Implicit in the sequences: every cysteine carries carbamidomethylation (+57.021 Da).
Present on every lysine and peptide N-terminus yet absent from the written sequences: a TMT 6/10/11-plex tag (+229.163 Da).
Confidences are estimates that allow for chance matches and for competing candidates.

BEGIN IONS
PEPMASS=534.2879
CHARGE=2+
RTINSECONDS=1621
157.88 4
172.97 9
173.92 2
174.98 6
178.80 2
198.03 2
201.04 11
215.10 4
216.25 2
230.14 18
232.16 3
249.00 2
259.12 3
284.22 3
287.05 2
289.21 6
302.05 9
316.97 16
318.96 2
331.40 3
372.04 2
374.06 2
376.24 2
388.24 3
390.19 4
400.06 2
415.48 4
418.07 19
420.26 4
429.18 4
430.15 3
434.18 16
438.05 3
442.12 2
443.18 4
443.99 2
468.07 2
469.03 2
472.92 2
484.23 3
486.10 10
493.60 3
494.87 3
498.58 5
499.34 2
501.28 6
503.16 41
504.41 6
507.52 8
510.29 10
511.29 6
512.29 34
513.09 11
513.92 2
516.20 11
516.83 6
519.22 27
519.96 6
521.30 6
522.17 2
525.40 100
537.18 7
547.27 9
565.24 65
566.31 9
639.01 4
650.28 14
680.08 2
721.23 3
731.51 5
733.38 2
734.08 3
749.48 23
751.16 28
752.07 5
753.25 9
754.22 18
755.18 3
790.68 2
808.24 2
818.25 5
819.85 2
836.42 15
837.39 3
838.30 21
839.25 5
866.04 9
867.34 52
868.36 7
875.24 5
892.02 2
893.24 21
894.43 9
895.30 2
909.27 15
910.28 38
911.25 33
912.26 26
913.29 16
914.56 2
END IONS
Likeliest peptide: STFPSSGR (confidence 0.99)
Modifications: only the fixed ones
Elemental formula: C43[13C]4H75N12[15N]O15
Calculated monoisotopic mass: 1066.5610 Da
Mass error: +0.2 ppm
Intensity explained: 44%
Bonds covered: 6 of 7
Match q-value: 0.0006
Order not shown by the fragments: P4-S5
Fragment annotation: 174.98 y1 | 232.16 y2 | 318.96 y3 | 503.16 y5 | 650.28 y6 | 751.16 y7 | 316.97 b1 | 418.07 b2 | 565.24 b3 | 749.48 b5 | 836.42 b6 | 893.24 b7 | 215.10 y2-NH3 | 302.05 y3-NH3 | 486.10 y5-NH3 | 400.06 b2-H2O | 547.27 b3-H2O | 818.25 b6-H2O | 289.21 a1 | 390.19 a2 | 537.18 a3 | 525.40 parent-H2O(2+) | 566.31 b3 iso1 | 752.07 y7 iso1 | 837.39 b6 iso1 | 894.43 b7 iso1

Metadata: The sample was sourced from Mus musculus. Gnotobiotic mice were colonized with a bacterial consortium, a fungal consortium, both, or kept germ-free to study how gut fungi change the host proteome. Jejunal tissue was analysed with TMT 6-plex labelling, with several samples mixed in each run. Peptides were produced with trypsin as the protease. Peptides were fragmented with CID and the spectra were recorded on Orbitrap Fusion Lumos. The fragment scans are low resolution (about ±0.5 m/z).